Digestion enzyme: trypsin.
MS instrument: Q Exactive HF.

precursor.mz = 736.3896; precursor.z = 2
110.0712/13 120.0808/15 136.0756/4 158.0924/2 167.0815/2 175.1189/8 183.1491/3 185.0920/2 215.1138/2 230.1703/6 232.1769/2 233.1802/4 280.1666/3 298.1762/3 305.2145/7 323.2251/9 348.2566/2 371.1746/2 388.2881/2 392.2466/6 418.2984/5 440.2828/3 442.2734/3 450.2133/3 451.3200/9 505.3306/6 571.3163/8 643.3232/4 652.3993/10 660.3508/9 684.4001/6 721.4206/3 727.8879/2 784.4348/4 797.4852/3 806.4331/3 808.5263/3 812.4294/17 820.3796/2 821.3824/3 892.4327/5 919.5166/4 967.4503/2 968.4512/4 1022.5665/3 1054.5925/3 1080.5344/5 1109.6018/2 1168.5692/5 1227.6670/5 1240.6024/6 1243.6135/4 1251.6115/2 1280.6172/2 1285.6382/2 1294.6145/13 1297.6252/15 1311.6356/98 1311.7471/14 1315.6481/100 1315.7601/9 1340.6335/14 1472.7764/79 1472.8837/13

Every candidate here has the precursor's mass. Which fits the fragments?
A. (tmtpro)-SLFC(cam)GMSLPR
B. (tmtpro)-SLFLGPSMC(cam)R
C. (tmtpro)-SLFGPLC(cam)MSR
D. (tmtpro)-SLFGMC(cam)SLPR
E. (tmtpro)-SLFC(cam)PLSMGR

E; (tmtpro)-SLFC(cam)PLSMGR. For the b and y ions, the match counts are 9 for A, 7 for B, 7 for C, 7 for D and 12 for E.

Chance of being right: 99%
Peak assignments: y1 175.1189, y4 450.2133, y6 660.3508, y7 820.3796, y8 967.4503, y9 1080.5344, b1 392.2466, b2 505.3306, b3 652.3993, b4 812.4294, b6 1022.5665, b7 1109.6018, y1-NH3 158.0924, y2-NH3 215.1138, y6-NH3 643.3232, a4 784.4348, imm. F 120.0808, whole tag 305.2145